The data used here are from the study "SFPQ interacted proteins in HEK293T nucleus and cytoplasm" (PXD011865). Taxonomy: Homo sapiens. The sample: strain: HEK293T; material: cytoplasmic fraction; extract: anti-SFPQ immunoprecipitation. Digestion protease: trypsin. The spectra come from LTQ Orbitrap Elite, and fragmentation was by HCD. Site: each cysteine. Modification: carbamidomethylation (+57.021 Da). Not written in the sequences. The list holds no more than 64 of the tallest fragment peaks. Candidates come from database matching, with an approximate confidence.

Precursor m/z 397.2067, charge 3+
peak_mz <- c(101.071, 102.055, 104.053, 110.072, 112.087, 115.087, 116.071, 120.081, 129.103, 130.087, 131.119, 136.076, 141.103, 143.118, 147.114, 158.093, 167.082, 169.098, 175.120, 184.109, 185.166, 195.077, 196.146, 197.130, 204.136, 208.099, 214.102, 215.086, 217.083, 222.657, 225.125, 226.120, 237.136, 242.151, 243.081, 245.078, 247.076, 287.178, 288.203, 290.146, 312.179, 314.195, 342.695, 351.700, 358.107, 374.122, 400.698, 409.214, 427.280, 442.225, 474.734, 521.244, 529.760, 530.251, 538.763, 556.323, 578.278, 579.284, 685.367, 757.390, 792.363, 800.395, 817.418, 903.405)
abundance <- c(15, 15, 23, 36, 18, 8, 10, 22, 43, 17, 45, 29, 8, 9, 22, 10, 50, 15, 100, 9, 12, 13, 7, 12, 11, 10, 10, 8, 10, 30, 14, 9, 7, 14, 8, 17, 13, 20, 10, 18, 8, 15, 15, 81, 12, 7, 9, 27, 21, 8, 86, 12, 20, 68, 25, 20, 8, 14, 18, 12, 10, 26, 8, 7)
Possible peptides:
- LQMDEELRR - 99%
PTMs: none | Elemental formula: C48H84N16O17S | Precursor error: +5.2 ppm | Bonds covered: 7 of 8 | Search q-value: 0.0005 | Species: Homo sapiens
Ion assignments: immonium Q = 101.071; immonium E = 102.055; immonium M = 104.053; immonium R-NH3 = 112.087; y1-NH3 = 158.093; y1 = 175.120; DE-CO internal = 217.083; y3 2+ = 222.657; b2-NH3 = 225.125; b2 = 242.151; DE internal = 245.078; MD internal = 247.076; y4 2+ = 287.178; y2-NH3 = 314.195; y5-H2O 2+ = 342.695; y5 2+ = 351.700; DEE internal = 374.122; y6-NH3 2+ = 400.698; y6 2+ = 409.214; y3-NH3 = 427.280; y7 2+ = 474.734; y8-H2O 2+ = 529.760; y8-NH3 2+ = 530.251; y8 2+ = 538.763; y4-NH3 = 556.323; y5-NH3 = 685.367; y6-NH3 = 800.395; y6 = 817.418